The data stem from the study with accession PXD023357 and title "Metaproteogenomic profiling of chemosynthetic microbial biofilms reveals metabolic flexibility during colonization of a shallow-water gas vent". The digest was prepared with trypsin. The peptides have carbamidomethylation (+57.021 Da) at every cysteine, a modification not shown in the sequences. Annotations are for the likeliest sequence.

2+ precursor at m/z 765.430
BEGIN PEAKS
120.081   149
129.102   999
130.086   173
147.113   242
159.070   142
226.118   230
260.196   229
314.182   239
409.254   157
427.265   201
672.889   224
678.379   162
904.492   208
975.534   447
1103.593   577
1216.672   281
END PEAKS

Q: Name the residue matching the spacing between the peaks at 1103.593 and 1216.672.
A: A difference of 113.079 is observed; it matches leucine or isoleucine (L/I), residue mass 113.084.

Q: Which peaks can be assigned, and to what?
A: 147.113: y1 +K | 260.196: y2 +I | 904.492: y8 | 975.534: y9 +A | 1103.593: y10 +Q | 1216.672: y11 +L | 672.889: y12 2+ +K | 314.182: b3 +ANK | 427.265: b4 +L | 129.102: y1-H2O | 130.086: y1-NH3 | 409.254: b4-H2O

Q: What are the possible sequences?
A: ANKLQADEISSIIK
Posterior probability: 99%

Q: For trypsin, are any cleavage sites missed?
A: Yes, 1; the enzyme did not cut after K3.

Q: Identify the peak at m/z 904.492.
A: m/z 904.492 = y8; the last 8 residues (DEISSIIK), charge 1+.